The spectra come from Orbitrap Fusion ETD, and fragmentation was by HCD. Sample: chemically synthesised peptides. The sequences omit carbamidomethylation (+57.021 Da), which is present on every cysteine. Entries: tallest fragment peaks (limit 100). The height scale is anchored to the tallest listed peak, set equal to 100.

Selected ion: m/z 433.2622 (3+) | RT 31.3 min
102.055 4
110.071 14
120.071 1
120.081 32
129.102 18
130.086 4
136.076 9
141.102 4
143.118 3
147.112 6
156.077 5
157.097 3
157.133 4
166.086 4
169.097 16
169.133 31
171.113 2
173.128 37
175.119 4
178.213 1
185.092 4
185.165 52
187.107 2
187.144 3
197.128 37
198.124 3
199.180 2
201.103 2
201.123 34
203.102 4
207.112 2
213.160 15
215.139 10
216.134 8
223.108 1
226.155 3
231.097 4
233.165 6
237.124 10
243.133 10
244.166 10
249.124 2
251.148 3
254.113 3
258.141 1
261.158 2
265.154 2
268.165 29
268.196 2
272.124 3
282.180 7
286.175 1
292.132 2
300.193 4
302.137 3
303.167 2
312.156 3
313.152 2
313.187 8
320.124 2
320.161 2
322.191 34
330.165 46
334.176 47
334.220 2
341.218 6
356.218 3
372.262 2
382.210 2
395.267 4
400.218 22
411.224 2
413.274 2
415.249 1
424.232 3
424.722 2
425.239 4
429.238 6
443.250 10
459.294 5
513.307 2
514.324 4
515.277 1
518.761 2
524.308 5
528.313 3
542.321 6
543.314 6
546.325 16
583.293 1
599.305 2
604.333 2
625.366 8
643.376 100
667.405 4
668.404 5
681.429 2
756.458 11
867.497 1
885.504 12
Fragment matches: 102.055: immonium E; 129.102: y1-H2O; 130.086: y1-NH3; 147.112: y1; 185.165: a2; 213.160: b2; 226.155: y2-H2O; 244.166: y2; 254.113: int PSS-H2O; 265.154: y5-NH3++; 272.124: int PSS; 282.180: b3-H2O; 300.193: b3; 303.167: int SSK; 312.156: int SLE-H2O; 313.187: y6-H2O++; 322.191: y6++; 330.165: int SLE; 356.218: int LEI; 372.262: y3; 395.267: b4-H2O; 400.218: int PSSK; 413.274: b4; 429.238: int VSLE; 443.250: y8++; 459.294: y4; 514.324: a5; 524.308: b5-H2O; 528.313: y5-H2O; 542.321: b5; 543.314: y10++; 546.325: y5; 625.366: y6-H2O; 643.376: y6; 756.458: y7; 867.497: y8-H2O; 885.504: y8
Sequences that fit:
  LVSLEIPSSKPK, 0.99
Mods: none
Chemical formula: C59H104N14O18
Calculated monoisotopic mass: 1296.7653 Da
Bonds covered: 10 of 11
Precursor neutral mass: 1296.765 Da
Cleavage: one end was not made by the enzyme